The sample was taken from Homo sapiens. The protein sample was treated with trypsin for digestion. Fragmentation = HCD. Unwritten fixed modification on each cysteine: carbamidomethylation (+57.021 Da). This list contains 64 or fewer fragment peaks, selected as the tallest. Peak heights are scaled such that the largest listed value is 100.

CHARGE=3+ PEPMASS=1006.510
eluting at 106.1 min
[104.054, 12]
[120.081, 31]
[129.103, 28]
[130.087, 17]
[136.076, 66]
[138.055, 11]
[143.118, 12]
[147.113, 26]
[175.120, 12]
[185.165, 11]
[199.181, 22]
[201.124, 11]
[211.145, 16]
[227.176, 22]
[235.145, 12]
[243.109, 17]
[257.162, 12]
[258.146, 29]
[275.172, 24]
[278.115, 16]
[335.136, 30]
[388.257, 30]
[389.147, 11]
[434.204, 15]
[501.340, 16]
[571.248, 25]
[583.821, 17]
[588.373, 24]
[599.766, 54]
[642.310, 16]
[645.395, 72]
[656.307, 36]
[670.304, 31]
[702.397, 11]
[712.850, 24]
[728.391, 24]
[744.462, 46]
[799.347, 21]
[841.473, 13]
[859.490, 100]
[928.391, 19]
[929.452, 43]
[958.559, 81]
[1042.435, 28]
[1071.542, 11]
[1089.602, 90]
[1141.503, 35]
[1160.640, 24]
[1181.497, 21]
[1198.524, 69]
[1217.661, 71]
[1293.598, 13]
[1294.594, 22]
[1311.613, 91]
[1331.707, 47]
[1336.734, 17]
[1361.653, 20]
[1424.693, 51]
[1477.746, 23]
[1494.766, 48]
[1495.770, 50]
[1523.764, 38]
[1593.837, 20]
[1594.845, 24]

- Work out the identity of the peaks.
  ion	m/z
y1	147.113
y2	275.172
y3	388.257
y4	501.340
y5	588.373
y6	645.395
y7	744.462
y8	859.490
y9	958.559
y10	1089.602
y11	1160.640
y12	1217.661
y13	1331.707
y14	1494.766
y15	1593.837
b6	670.304
b7	799.347
b8	928.391
b9	1042.435
b10	1141.503
b11	1198.524
b11^2+	599.766
b12	1311.613
b12^2+	656.307
b13	1424.693
b13^2+	712.850
b14	1523.764
b17^2+	929.452
y1-H2O	129.103
y1-NH3	130.087
y2-H2O	257.162
y2-NH3	258.146
y8-H2O	841.473
y14-NH3	1477.746
b11-NH3	1181.497
b12-H2O	1293.598
b12-NH3	1294.594
a6	642.310
a14	1495.770
int. LI-CO	199.181
int. SL	201.124
int. LI	227.176
int. NGA	243.109
int. YN	278.115
int. YNG	335.136
int. VYNG	434.204
immonium M	104.054
immonium Y	136.076
y15 iso1	1594.845

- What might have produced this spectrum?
  1) (-17.03)-QESKDVEENVGLIVYNGAMVDVGSLLQK (firm, 99%)